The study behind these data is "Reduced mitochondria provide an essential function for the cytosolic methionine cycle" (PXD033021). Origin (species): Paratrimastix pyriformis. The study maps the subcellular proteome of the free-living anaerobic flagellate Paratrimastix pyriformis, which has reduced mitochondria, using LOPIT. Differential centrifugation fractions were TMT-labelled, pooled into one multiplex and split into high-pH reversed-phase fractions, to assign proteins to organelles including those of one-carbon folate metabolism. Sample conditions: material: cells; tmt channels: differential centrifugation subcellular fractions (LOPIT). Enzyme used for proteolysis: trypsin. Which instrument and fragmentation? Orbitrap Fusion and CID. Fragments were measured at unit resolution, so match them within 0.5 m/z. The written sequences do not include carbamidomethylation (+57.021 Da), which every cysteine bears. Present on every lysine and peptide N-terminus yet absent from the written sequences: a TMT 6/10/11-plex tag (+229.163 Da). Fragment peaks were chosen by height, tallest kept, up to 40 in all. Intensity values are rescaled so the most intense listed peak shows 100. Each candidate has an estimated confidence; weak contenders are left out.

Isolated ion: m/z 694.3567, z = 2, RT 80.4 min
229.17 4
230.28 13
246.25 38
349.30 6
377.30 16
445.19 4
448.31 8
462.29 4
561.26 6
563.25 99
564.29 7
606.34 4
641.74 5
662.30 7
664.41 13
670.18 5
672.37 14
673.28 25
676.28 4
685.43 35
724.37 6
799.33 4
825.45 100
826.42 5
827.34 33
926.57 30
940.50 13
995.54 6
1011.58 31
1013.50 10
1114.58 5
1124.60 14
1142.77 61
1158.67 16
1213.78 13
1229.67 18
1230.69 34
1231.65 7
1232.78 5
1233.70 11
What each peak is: {"246.25": "y2 +AR", "462.29": "y4 +SE", "561.26": "y5 +V", "724.37": "y6 +Y", "825.45": "y7 +T", "940.50": "y8 +D", "1011.58": "y9 +A", "377.30": "b1 +F", "448.31": "b2 +A", "563.25": "b3 +D", "664.41": "b4 +T", "827.34": "b5 +Y", "926.57": "b6 +V", "1013.50": "b7 +S", "1142.77": "b8 +E", "1213.78": "b9 +A", "229.17": "y2-17", "445.19": "y4-17", "995.54": "b7-18", "1124.60": "b8-18", "349.30": "a1", "1114.58": "a8", "685.43": "p-18^2", "564.29": "b3+i", "826.42": "y7+i"}
Sequences that fit:
1. FADTYVSEAR	0.99
Mods: only the fixed ones; Error: +0.4 ppm; Explained intensity: 77%; Protein: Uncharacterized protein (PAPYR_177, A0ABQ8UVN8); Position in protein: 153-162; Taxon: Paratrimastix pyriformis; Order not shown by the fragments: none